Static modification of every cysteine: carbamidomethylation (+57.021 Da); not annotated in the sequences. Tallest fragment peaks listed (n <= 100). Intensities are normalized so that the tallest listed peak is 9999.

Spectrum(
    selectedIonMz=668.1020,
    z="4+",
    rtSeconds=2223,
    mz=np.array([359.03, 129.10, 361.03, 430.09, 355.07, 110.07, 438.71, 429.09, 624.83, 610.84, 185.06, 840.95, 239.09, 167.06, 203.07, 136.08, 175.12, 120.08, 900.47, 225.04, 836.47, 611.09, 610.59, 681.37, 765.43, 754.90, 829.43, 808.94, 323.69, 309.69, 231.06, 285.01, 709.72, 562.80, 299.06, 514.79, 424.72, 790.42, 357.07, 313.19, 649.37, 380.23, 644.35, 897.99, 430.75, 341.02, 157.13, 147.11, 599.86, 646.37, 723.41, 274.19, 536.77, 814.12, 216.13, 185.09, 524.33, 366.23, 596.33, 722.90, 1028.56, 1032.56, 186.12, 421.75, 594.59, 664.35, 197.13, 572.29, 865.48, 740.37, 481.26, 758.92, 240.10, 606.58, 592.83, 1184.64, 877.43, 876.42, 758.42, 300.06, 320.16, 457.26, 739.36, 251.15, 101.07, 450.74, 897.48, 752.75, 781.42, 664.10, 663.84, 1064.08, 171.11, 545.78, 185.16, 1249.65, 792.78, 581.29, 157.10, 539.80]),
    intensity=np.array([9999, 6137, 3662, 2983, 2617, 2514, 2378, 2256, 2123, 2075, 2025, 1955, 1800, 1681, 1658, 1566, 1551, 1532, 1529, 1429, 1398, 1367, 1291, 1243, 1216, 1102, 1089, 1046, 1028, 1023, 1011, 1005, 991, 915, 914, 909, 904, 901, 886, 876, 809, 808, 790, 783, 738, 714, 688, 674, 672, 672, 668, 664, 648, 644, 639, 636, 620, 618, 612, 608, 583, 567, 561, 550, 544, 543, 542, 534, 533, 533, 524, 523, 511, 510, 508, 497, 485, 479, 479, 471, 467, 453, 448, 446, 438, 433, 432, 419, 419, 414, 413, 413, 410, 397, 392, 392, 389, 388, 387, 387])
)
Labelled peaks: immonium H at 110.07 | b8^2+ at 438.71 | y11^2+ at 624.83 | y22^4+ 13C at 610.84 | y15^2+ at 840.95 | a2 at 203.07 | immonium Y at 136.08 | y1 at 175.12 | immonium F at 120.08 | y8 at 900.47 | y8-CH4SO at 836.47 | y22^4+ 13C2 at 611.09 | y22^4+ at 610.59 | y12^2+ at 681.37 | y7-CH4SO at 765.43 | y13^2+ at 754.90 | y7 at 829.43 | y15-CH4SO^2+ at 808.94 | b2 at 231.06 | y19^3+ at 709.72 | y9^2+ at 514.79 | y14^2+ at 790.42 | y5^2+ at 313.19 | y12-CH4SO^2+ at 649.37 | y17^3+ at 644.35 | y16^2+ 13C at 897.99 | int. PSKPVH at 646.37 | y2 at 274.19 | b10-H2O^2+ at 536.77 | y4 at 524.33 | y13-CH4SO^2+ at 722.90 | y9 at 1028.56 | precursor-NH3^4+ 13C2 at 664.35 | b11-H2O^2+ at 572.29 | y11-CH4SO^2+ at 592.83 | b8 13C at 877.43 | b8 at 876.42 | int. TAF at 320.16 | b7 at 739.36 | y8^2+ at 450.74 | y16^2+ at 897.48 | y21^3+ at 781.42 | precursor-NH3^4+ 13C at 664.10 | precursor-NH3^4+ at 663.84 | y19^2+ at 1064.08 | b10^2+ at 545.78 | b11^2+ at 581.29
Suggested sequence: DDPSKPVHLTAFLGYKAGM(+15.99)THIVR
Confidence: confident
Lower-ranked matches: none in contention
Formula: C120H189N33O34S | Error: -0.2 ppm | Neutral mass: 2668.379 Da | Order not fixed by the main ion series: S4-K5, P6-V7, G14-Y15, G18-M19, H21-I22

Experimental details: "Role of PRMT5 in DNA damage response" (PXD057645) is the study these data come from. The sample was sourced from Homo sapiens. Experimental condition: treatment: untreated. Enzyme used for proteolysis: trypsin. Acquired on Orbitrap Exploris 240 with HCD.